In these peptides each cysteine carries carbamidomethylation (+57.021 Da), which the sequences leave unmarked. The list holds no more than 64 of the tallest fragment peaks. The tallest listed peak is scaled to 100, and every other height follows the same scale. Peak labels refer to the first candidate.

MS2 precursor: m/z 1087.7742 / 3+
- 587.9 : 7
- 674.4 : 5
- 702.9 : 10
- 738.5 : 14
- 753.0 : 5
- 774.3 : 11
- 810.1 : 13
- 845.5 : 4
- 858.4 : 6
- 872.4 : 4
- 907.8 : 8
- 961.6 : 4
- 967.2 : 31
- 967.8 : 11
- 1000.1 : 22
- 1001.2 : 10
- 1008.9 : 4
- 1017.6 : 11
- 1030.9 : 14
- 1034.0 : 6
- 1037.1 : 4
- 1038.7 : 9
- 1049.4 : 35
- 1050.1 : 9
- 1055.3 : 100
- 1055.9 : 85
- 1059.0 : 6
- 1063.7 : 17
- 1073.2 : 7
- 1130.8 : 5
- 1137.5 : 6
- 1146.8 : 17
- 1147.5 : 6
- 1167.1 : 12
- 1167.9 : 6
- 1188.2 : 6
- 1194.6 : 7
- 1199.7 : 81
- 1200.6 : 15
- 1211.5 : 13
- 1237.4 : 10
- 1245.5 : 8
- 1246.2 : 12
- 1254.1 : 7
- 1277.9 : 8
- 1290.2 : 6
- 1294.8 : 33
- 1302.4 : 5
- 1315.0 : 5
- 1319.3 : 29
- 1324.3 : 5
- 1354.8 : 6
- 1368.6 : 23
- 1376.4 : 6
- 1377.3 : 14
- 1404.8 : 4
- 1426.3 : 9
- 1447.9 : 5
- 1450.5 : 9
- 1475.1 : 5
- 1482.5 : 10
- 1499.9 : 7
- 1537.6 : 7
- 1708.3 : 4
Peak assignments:
587.9: y10++
1404.8: y12
702.9: y12++
774.3: y14++
1017.6: y19++
1146.8: y21++
1294.8: y23++
1000.1: y26+++
674.4: b5
1137.5: y21-H2O++
1319.3: y24-H3PO4++
1450.5: y26-H3PO4++
967.2: y26-H3PO4+++
872.4: b7-H3PO4
1038.7: b19-H3PO4++
738.5: y13++ or b12-H3PO4++
1211.5: y22++ or b9-NH3
1055.3: precursor-H3PO4+++
Candidates, best first: {"YTFDFS[Phospho]EEEDDDAAAADDSNDLEELKVK": "90%"}
Formula: C135H198N31O61P | Theoretical neutral mass: 3260.3082 Da | Intensity explained: 38% | Bonds covered: 7 of 27 | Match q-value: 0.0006 | Precursor neutral mass: 3260.301 Da | Residues whose order the peaks leave open: Y1-T2, F3-F5, S6-E7, D10-A14, S19-K28

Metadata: Derived from Mus musculus. The peptides result from digestion with trypsin. Acquisition: CID on LTQ Orbitrap. Expect fragment mass errors of up to 0.5 m/z.